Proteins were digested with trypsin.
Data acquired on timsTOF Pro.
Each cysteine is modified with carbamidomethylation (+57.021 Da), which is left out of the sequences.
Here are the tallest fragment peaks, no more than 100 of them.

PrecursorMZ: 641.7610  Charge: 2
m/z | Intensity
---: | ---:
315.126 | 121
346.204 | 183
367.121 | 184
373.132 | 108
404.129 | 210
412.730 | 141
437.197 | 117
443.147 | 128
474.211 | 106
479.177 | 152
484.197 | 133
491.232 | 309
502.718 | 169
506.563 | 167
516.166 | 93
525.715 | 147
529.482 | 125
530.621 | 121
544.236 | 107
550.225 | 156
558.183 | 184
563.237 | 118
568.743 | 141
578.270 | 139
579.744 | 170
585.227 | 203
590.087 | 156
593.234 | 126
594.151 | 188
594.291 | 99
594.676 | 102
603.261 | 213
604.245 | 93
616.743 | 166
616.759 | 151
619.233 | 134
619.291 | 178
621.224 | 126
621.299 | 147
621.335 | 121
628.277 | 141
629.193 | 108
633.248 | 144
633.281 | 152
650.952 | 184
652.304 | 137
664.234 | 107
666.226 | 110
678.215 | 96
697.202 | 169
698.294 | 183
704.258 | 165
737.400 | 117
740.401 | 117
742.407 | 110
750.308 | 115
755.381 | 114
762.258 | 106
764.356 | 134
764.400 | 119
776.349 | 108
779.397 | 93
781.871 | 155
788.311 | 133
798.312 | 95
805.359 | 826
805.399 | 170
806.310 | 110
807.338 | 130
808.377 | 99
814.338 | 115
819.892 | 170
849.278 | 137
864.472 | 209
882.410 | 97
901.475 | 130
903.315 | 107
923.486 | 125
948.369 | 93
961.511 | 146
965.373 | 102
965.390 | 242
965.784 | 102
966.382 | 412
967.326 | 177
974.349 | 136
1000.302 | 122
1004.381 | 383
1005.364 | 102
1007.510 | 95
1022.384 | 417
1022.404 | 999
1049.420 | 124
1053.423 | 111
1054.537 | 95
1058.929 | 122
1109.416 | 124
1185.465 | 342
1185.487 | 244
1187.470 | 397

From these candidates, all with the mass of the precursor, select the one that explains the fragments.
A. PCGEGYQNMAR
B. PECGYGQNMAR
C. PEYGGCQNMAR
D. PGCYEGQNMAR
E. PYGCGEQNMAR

Chosen: E (PYGCGEQNMAR). Matched b and y ions by option: 5 for A, 5 for B, 5 for C, 6 for D and 8 for E.

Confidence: very strong
Interpreted peaks: 491.232 is y4; 619.291 is y5; 805.359 is y7; 965.390 is y8; 1022.404 is y9; 1185.487 is y10; 593.234 is y10²⁺; 664.234 is b6; 474.211 is y4-NH3; 948.369 is y8-NH3; 1004.381 is y9-H2O; 1005.364 is y9-NH3; 633.248 is p-NH3²⁺; 315.126 is int. GEQ